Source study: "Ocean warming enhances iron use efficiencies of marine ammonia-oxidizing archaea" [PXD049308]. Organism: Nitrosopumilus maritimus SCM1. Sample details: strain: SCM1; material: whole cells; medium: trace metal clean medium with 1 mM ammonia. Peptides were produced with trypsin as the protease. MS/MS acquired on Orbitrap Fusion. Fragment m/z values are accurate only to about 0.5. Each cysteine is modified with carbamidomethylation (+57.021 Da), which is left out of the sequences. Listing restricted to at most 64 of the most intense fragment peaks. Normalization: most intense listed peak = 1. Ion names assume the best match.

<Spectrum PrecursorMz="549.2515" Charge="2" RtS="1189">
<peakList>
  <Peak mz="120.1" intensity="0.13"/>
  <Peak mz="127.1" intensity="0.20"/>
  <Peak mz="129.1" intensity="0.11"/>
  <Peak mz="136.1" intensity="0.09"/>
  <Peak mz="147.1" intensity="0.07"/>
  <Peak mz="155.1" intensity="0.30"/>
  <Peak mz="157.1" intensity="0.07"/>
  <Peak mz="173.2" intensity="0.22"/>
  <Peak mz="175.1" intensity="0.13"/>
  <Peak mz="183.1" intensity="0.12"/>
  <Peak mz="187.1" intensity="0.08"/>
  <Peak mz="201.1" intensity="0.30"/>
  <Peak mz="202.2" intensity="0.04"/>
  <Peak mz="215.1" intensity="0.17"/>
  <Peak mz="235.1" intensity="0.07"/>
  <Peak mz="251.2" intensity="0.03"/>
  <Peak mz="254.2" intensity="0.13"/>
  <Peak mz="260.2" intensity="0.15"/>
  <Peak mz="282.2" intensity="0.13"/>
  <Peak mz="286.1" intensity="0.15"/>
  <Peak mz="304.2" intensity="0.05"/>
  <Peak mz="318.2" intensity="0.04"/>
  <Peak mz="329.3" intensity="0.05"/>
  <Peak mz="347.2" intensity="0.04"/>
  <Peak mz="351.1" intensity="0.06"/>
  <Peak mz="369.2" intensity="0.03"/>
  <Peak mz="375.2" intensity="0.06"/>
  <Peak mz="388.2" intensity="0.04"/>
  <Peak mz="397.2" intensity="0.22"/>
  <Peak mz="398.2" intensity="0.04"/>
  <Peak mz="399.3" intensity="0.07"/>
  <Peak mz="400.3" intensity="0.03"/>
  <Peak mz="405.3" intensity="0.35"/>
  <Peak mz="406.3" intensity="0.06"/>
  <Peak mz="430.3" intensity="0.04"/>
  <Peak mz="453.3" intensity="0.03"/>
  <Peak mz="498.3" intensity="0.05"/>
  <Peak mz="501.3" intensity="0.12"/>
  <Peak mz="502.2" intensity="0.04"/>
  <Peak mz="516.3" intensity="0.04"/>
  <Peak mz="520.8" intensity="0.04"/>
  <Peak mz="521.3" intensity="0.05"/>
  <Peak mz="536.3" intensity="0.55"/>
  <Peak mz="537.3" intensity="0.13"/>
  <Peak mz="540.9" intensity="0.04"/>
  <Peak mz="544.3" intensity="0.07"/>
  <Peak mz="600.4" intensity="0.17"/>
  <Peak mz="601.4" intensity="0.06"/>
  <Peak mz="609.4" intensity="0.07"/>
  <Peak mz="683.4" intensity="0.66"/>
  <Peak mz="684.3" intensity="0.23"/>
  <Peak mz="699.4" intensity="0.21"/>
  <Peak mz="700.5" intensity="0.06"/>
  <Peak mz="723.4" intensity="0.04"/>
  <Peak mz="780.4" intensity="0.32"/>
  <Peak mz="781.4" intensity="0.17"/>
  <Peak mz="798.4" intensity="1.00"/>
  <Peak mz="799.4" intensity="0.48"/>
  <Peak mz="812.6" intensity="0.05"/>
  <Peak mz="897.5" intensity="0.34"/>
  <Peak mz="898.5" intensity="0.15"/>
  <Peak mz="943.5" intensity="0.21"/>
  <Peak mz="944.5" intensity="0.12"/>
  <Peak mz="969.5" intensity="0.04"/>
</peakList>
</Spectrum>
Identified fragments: y1 (175.1), y2 (304.2), y3 (405.3), y4 (536.3), y5 (683.4), y6 (798.4), y7 (897.5), b2 (201.1), y1-H2O (157.1), y2-H2O (286.1), y3-NH3 (388.2), b2-H2O (183.1), b3-H2O (282.2), b4-H2O (397.2), b5-H2O (544.3), a2 (173.2), Imm-F (120.1), b4-H2O isotope (398.2), y3 isotope (406.3), y4 isotope (537.3), y5 isotope (684.3), y6 isotope (799.4), y7 isotope (898.5)
Top candidate: EAVDFMTER 99%
Modified residues: none; Formula: C46H72N12O17S; Calculated monoisotopic mass: 1096.4859 Da; Precursor mass error: +2.3 ppm; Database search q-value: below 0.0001; Protein's organism: Nitrosopumilus maritimus; Measured neutral mass: 1096.488 Da; Residues the ladder does not order: E1-A2